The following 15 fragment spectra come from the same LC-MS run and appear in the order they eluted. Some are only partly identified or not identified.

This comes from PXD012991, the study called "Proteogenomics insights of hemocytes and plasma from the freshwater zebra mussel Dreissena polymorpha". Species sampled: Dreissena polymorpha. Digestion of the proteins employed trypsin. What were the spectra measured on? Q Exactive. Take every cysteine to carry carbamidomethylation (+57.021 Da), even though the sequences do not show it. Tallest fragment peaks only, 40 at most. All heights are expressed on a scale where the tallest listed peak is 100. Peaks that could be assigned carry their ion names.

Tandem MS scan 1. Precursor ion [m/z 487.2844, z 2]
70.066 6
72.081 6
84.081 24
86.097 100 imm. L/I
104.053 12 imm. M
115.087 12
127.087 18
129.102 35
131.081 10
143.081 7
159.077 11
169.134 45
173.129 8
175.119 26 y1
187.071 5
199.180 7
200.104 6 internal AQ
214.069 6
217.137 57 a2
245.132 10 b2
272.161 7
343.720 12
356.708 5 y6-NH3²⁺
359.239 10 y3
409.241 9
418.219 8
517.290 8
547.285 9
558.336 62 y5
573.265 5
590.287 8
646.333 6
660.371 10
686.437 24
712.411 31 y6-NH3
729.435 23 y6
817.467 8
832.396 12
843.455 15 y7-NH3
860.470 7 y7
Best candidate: IMK(+43.01)AQALR - 0.85; else another sequence or form - 0.15
Precursor mass error: +0.4 ppm | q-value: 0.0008

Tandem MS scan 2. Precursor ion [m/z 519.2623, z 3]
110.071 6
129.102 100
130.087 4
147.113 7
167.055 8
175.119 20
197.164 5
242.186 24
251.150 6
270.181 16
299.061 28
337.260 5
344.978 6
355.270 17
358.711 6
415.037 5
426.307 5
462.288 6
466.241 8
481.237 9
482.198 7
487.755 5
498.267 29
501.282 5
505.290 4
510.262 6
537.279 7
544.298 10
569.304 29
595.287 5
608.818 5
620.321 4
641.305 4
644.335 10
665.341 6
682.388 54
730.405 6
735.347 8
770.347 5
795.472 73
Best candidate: none found

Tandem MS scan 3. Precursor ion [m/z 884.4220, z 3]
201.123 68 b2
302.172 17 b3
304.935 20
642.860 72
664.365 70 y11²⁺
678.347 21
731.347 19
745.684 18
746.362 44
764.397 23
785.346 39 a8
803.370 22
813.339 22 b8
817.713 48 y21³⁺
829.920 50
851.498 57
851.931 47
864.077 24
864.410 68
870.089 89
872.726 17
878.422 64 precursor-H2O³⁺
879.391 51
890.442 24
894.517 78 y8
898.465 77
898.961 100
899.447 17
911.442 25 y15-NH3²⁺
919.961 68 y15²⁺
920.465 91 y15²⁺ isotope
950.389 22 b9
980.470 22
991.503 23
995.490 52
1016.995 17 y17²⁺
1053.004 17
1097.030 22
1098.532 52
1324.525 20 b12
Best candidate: SLTDSDGHHMQDNYRPPVPTK(+43.01)GR - 0.30; else another sequence or form - 0.70

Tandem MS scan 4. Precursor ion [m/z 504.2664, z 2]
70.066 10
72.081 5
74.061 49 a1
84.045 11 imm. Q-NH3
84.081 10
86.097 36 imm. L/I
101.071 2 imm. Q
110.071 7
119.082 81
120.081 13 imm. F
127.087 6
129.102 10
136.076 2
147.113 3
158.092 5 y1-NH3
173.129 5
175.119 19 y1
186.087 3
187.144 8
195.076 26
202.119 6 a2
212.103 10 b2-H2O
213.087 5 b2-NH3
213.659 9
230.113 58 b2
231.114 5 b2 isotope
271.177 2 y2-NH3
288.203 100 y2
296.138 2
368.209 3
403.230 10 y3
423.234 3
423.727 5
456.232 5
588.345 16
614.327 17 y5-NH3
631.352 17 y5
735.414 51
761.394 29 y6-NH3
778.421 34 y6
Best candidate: TQFGK(+43.01)DLR - 0.90
Precursor mass error: -1.3 ppm | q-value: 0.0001

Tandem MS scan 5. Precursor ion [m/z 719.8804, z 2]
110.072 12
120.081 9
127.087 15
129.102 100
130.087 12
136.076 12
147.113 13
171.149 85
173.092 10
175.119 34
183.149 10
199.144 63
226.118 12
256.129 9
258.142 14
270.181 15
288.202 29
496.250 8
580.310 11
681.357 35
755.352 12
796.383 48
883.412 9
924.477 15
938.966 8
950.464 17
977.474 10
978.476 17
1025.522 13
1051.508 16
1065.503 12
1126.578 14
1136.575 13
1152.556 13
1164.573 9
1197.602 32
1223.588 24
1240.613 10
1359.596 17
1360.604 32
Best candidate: no confident match

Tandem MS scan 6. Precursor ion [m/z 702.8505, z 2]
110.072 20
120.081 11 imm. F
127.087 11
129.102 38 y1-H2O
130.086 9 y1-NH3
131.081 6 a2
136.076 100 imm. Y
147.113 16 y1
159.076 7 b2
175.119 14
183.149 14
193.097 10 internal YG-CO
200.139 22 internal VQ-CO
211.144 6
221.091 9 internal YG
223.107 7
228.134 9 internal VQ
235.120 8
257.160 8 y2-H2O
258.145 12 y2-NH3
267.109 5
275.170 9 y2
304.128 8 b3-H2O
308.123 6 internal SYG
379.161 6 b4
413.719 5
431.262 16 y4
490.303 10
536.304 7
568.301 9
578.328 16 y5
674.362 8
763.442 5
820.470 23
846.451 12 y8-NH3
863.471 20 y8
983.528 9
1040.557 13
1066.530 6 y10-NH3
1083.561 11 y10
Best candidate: ASYGYGGK(+43.01)FGVQK - 0.45; else another sequence or form - 0.55

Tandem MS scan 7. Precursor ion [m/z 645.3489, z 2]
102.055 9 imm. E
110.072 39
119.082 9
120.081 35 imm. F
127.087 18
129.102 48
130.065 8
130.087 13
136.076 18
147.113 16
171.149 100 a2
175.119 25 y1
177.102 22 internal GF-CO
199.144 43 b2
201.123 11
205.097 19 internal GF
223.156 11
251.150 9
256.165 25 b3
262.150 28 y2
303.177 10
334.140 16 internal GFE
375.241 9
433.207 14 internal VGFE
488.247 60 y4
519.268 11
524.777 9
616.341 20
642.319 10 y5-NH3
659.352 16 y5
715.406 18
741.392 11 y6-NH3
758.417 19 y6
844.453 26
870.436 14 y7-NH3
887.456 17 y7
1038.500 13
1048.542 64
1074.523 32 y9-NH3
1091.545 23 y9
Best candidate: VVGFEVK(+43.01)PESR - 0.90
Precursor mass error: +4.4 ppm | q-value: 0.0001

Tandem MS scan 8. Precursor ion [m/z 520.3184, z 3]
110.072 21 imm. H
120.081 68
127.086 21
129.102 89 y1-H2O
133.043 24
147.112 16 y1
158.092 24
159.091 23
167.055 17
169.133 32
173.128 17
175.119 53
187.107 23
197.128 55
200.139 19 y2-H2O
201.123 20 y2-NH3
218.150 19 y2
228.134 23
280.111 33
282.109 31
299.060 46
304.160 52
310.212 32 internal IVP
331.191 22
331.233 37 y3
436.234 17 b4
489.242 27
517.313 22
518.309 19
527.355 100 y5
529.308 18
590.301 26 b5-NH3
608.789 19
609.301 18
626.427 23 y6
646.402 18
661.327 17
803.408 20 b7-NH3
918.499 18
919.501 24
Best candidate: ALHNK(+43.01)VNIVPVLAK - 0.30; else (+43.01)-ALHNKVNIVPVLAK - 0.05; else another sequence or form - 0.65
The peaks do not settle the modification site.

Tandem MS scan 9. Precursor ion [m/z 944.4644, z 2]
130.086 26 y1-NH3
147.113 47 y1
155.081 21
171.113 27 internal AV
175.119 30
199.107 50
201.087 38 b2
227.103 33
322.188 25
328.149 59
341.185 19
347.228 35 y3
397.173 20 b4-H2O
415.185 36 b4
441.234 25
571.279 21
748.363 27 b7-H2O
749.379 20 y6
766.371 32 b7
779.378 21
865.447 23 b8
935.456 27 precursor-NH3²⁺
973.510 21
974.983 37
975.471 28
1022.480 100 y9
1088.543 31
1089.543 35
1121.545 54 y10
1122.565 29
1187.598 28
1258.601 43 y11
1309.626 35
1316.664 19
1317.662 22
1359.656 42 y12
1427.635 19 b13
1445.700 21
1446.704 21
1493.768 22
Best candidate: EAVDITHVGSECELSLK via the M+1 peak - 0.99
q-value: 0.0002

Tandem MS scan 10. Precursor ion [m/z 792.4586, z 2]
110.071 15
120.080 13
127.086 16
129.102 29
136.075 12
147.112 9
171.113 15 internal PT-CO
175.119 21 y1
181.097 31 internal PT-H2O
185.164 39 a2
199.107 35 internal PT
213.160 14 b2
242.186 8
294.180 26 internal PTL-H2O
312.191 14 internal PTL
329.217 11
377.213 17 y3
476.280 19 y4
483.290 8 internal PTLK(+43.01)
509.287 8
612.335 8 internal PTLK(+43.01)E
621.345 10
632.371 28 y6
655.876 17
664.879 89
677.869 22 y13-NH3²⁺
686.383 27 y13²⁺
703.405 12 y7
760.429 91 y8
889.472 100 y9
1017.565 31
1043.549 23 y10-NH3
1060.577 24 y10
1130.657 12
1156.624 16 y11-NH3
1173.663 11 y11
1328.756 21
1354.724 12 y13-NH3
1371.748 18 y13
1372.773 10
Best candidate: IVPTLK(+43.01)EGAGVVTTR - 0.55; else (+43.01)-IVPTLKEGAGVVTTR - 0.15; else another sequence or form - 0.30
The peaks do not settle the modification site.

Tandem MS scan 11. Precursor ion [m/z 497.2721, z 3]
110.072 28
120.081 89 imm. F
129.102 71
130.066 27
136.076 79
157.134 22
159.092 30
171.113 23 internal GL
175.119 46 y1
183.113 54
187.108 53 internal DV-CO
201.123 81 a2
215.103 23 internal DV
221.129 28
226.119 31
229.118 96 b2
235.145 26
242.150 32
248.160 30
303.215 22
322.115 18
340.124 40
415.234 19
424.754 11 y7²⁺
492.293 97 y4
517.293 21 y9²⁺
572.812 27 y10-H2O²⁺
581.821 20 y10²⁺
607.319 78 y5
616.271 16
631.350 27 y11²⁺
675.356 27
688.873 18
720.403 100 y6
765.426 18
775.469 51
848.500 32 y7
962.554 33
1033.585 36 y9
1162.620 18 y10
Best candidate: LDVEANKLDGLFR - 0.75; else another sequence or form - 0.25

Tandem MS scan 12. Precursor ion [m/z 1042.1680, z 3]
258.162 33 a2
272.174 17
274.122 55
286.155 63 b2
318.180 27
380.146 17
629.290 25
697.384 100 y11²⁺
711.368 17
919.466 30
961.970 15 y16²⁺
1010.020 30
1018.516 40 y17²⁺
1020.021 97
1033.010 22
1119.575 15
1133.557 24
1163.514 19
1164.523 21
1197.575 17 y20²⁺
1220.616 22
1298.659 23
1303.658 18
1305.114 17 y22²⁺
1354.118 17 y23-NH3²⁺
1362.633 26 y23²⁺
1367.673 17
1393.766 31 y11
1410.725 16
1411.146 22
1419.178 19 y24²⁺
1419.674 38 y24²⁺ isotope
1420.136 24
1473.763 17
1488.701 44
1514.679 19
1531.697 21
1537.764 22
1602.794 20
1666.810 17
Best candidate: VWLDNTENDLNQGDDHRFSLLHWAAR via the M+2 peak - 0.90
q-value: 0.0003

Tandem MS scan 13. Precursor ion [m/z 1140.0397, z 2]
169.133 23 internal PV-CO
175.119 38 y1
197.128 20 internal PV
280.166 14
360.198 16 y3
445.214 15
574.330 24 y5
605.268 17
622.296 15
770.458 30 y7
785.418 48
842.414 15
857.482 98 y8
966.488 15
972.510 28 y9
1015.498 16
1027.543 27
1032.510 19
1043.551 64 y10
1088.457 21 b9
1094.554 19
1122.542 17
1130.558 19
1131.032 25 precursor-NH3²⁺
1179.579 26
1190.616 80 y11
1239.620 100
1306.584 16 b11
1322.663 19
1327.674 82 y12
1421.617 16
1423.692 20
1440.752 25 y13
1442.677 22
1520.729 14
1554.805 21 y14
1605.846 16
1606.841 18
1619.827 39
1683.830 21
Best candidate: EYMGGWNLHFADSPVTINAR via the M+1 peak - 0.99
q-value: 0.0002

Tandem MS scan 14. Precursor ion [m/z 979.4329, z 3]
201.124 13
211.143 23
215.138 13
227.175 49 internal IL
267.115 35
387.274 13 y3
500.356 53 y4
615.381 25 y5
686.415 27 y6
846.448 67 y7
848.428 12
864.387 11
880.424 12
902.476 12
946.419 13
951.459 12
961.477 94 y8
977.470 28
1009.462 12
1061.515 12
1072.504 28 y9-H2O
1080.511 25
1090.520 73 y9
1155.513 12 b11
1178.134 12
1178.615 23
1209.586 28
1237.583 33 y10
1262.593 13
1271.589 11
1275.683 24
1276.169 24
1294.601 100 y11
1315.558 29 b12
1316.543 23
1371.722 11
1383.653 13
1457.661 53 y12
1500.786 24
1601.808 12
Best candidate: TDWGSTALHDACYYGFEDCADILVR via the M+1 peak - 0.99
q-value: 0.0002

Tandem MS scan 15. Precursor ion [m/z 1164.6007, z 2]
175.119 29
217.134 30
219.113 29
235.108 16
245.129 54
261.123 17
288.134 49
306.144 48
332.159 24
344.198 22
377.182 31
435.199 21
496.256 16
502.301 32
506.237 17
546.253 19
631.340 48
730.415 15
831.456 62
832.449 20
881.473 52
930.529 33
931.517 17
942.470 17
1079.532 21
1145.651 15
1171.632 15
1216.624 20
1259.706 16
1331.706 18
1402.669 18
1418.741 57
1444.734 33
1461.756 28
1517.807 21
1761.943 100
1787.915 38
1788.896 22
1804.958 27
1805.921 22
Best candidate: unidentified